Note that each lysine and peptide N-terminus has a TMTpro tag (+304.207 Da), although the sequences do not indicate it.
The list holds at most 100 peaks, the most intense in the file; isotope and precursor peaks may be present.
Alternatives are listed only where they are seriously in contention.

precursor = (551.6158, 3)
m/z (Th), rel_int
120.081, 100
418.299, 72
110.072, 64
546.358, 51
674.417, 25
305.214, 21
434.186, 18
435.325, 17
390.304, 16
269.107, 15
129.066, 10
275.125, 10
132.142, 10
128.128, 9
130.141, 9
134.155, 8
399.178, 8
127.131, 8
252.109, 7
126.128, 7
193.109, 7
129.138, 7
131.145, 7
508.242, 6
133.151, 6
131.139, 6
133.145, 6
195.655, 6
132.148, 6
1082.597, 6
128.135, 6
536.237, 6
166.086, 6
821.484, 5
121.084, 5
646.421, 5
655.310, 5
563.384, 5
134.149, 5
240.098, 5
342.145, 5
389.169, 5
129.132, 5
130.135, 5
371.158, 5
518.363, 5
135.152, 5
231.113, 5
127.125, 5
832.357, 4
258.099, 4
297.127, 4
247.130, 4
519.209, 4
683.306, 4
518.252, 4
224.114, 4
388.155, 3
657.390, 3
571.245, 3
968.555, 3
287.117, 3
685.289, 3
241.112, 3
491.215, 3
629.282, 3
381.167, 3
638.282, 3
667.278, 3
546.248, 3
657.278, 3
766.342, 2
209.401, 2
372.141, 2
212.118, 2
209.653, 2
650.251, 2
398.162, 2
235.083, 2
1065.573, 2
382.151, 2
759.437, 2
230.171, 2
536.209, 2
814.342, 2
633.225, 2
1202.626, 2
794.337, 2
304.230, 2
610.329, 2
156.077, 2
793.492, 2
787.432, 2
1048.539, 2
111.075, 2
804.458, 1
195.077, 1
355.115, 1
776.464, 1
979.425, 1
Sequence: LQQFFNHHMF (confidence 0.99)
Elemental formula: C72[13C]7H110N18[15N]2O17S | Precursor mass error: +0.1 ppm | Share of listed intensity explained: 80% | Backbone bonds with an ion: 9 of 9 | Order not shown by the fragments: none
Identified fragments: {"166.09": "y1", "297.13": "y2", "434.19": "y3", "571.25": "y4", "685.29": "y5", "832.36": "y6", "979.43": "y7", "418.30": "b1", "546.36": "b2", "674.42": "b3", "821.48": "b4", "968.56": "b5", "1082.60": "b6", "610.33": "b7^2+", "657.39": "b3-NH3", "804.46": "b4-NH3", "1065.57": "b6-NH3", "1202.63": "b7-NH3", "390.30": "a1", "518.36": "a2", "646.42": "a3", "793.49": "a4", "224.11": "internal-NH-CO", "241.11": "internal-HM-CO", "247.13": "internal-HH-CO", "252.11": "internal-NH", "269.11": "internal-HM", "275.13": "internal-HH", "389.17": "internal-NHH", "399.18": "internal-FNH", "536.24": "internal-FNHH", "546.25": "internal-FFNH", "110.07": "immonium H", "120.08": "immonium F", "305.21": "cleaved tag", "126.13": "tag reporter", "127.13": "tag reporter", "127.13": "tag reporter", "128.13": "tag reporter", "128.14": "tag reporter", "129.13": "tag reporter", "129.14": "tag reporter", "130.14": "tag reporter", "130.14": "tag reporter", "131.14": "tag reporter", "131.15": "tag reporter", "132.14": "tag reporter", "132.15": "tag reporter", "133.15": "tag reporter", "133.15": "tag reporter", "134.15": "tag reporter", "134.16": "tag reporter", "135.15": "tag reporter", "111.08": "immonium H iso1", "121.08": "immonium F iso1"}

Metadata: The sample was prepared from Homo sapiens. The study seeks molecular signatures of myocardial recovery (reverse remodeling) after left ventricular assist device support in heart failure. Paired pre- and post-LVAD myocardial samples from responders and non-responders, plus non-failing control hearts, were profiled by RNA-seq and TMT proteomics and phosphoproteomics, with follow-up in rodent cardiomyocytes and engineered heart tissues. The enzyme used for digestion was trypsin. The measurements were made on Q Exactive HF-X. Where isotope peaks gave a fragment's charge, it was converted to its singly charged m/z.